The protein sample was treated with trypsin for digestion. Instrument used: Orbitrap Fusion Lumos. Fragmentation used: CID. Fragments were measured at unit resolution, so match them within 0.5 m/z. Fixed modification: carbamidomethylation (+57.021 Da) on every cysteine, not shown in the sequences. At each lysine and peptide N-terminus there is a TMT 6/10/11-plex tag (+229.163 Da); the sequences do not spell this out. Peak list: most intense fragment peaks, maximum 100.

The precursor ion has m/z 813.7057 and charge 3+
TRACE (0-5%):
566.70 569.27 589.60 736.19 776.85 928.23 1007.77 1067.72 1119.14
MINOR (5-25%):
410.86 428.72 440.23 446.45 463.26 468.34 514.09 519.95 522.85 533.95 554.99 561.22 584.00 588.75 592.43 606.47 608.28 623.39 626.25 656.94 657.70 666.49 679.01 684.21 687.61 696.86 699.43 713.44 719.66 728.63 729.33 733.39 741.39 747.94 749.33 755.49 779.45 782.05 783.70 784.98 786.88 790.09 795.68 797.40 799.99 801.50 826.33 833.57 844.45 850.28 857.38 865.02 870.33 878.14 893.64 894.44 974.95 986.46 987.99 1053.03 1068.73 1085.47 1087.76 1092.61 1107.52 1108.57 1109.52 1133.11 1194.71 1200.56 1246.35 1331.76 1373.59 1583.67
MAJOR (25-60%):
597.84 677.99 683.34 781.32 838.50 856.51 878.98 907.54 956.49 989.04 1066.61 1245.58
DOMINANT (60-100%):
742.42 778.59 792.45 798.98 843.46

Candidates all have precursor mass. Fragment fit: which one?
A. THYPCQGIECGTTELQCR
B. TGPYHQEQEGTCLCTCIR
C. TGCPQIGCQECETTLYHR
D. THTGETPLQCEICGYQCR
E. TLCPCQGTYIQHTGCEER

Answer D: THTGETPLQCEICGYQCR. Count the b and y ions that match: 11 for A, 5 for B, 5 for C, 30 for D and 7 for E.

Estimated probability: 0.99
Annotated peaks: 742.42 is b(11)^2, 843.46 is y(6), 792.45 is y(12)^2, 798.98 is b(12)^2, 878.98 is b(13)^2, 683.34 is y(5), 989.04 is b(15)^2, 1245.58 is y(9), 856.51 is b(6), 597.84 is b(9)^2, 956.49 is y(7), 907.54 is y(14)^2 or b(14)^2, 677.99 is b(10)^2, 838.50 is b(6)-H2O, 1066.61 is b(8), 1053.03 is b(16)^2, 1085.47 is y(8), 463.26 is y(3), 626.25 is y(4), 533.95 is b(8)^2, 1133.11 is b(17)^2, 790.09 is b(12)-H2O^2, 755.49 is b(5), 428.72 is b(6)^2, 468.34 is b(2), 1194.71 is b(9), 733.39 is b(11)-H2O^2, 844.45 is y(6) 13C, 986.46 is y(16)^2, 1373.59 is y(10), 440.23 is a(2), 826.33 is y(6)-NH3, 1583.67 is y(12), 623.39 is y(9)^2, 684.21 is y(5) 13C, 857.38 is b(6) 13C, 1067.72 is b(8) 13C, 569.27 is b(3)